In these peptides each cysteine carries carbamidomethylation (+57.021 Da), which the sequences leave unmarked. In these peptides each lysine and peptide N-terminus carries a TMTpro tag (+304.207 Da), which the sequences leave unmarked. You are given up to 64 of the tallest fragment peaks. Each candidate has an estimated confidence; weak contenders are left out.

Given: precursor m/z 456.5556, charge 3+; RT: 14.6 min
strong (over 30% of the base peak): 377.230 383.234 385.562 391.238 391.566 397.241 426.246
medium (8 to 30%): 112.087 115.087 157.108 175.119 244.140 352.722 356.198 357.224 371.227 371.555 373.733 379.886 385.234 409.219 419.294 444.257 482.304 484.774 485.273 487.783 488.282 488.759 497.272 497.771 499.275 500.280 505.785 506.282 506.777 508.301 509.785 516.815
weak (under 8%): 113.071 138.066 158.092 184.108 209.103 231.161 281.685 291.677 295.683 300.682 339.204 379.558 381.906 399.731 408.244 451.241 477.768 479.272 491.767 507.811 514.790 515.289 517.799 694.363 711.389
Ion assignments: 112.087 Imm-R-NH3; 357.224 y3-H3PO4; 175.119 y1; 373.733 b3(2+); 157.108 y1-H2O; 244.140 y2-H3PO4; 231.161 b1(2+); 408.244 b4-H3PO4(2+); 158.092 y1-NH3; 295.683 b2(2+)
Suggested sequence: RERS(ph)LS(ph)R
Reliability: fairly confident
Competing matches: none
Modified residues: phosphorylation on S4 and phosphorylation on S6 | Precursor error: +0.4 ppm | Explained intensity: 10% | Backbone bonds with an ion: 4 of 6 | Residues whose order the peaks leave open: S4-S6

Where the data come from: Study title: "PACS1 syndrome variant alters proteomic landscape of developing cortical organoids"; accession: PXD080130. Sample from Homo sapiens. Experimental condition: material: cortical organoids. The digest was prepared with trypsin. Instrument = Orbitrap Fusion Lumos; fragmentation = HCD.